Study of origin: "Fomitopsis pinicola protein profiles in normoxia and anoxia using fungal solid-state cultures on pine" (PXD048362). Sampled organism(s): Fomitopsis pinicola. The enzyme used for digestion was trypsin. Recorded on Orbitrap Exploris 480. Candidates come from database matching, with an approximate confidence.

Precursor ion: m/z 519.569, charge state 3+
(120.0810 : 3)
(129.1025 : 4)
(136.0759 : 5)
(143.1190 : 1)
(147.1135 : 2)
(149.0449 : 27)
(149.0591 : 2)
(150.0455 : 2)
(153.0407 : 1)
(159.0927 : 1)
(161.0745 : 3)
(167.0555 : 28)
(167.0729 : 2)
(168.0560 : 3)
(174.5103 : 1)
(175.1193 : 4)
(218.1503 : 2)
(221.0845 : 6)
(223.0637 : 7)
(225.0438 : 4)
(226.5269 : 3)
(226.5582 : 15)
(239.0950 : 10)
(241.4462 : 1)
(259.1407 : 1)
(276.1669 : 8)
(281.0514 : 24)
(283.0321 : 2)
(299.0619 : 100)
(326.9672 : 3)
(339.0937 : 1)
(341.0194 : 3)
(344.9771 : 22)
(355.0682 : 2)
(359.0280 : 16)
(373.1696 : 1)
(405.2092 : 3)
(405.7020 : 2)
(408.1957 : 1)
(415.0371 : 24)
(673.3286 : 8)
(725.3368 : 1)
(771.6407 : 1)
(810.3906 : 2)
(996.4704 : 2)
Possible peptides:
1. GMSDVAWHPDNATR | probable, 90%
Molecular formula: C65H97N21O22S
Calculated monoisotopic mass: 1555.6838 Da
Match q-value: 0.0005
Ions assigned:
ion	m/z
y6	673.3286
y2	276.1669
y1	175.1193
a2	161.0745
y7^2	405.7020
y8	996.4704
y7	810.3906
y2-NH3	259.1407
W immonium	159.0927